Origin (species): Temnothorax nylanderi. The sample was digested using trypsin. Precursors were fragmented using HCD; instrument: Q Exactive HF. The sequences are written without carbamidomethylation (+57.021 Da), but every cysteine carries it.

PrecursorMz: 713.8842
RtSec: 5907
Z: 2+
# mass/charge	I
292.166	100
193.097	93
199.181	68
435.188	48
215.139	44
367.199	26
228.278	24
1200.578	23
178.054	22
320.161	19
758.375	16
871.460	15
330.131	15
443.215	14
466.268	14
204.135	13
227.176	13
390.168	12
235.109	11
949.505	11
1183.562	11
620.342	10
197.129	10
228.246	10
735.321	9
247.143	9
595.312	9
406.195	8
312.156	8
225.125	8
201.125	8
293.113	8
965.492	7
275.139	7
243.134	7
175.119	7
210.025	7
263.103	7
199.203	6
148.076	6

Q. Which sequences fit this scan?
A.
1. LIDDVLYEVYGK - probable

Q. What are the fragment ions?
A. 199.181 is a2, 367.199 is y3, 1200.578 is y10, 320.161 is internal VYG, 758.375 is y6, 871.460 is y7, 330.131 is internal DDV, 443.215 is internal IDDV, 466.268 is y4, 204.135 is y2, 227.176 is b2, 1183.562 is y10-NH3, 595.312 is y5

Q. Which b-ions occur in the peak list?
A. b2.

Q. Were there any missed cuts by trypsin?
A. It has none.